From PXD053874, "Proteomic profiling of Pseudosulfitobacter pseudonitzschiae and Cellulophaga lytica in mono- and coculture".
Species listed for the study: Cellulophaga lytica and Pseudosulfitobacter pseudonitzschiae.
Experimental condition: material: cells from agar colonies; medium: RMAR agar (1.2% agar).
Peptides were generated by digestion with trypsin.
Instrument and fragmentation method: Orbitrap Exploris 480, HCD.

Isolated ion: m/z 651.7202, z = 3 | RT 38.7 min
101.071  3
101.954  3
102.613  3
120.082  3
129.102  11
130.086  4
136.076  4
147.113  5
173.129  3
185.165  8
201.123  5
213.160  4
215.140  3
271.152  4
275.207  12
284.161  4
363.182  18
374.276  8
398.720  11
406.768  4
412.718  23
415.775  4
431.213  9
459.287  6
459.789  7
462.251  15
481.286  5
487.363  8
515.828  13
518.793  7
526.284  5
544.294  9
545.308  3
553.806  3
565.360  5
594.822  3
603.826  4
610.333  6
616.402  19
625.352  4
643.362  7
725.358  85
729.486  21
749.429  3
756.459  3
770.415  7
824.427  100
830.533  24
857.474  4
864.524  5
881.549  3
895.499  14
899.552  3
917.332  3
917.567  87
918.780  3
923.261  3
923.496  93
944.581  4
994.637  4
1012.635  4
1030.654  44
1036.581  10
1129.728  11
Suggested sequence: NRPIEDVVISTIEIVKK
Confidence in the match: secure
Formula: C87H153N23O27 | Theoretical neutral mass: 1952.1306 Da | Error: +4.2 ppm | Matched intensity: 86% | Bond coverage: 14 of 16 | Taxon: Cellulophaga lytica | Neutral mass: 1952.139 Da | Order not fixed by the main ion series: N1-R2, P3-I4
Peak assignments:
- b7, 824.427
- b8, 923.496
- y8, 917.567
- b6, 725.358
- y9, 1030.654
- y7, 830.533
- b7^2, 412.718
- y6, 729.486
- y5, 616.402
- b6^2, 363.182
- b8^2, 462.251
- b16-NH3^2, 895.499
- y9^2, 515.828
- y2, 275.207
- y1-H2O, 129.102
- y10, 1129.728
- b9, 1036.581
- int. STIE, 431.213
- y3, 374.276
- int. VI-CO, 185.165
- y4, 487.363
- b9^2, 518.793
- y8^2, 459.287
- b5, 610.333
- b4, 481.286
- y1, 147.113
- y10^2, 565.360
- int. IS, 201.123
- int. VI, 213.160
- b2, 271.152
- y9-H2O, 1012.635
- y1-NH3, 130.086
- b11-H2O^2, 603.826
- y7^2, 415.775
- y7-H2O^2, 406.768
- int. TI, 215.140
- y8-H2O, 899.552
- int. IS-CO, 173.129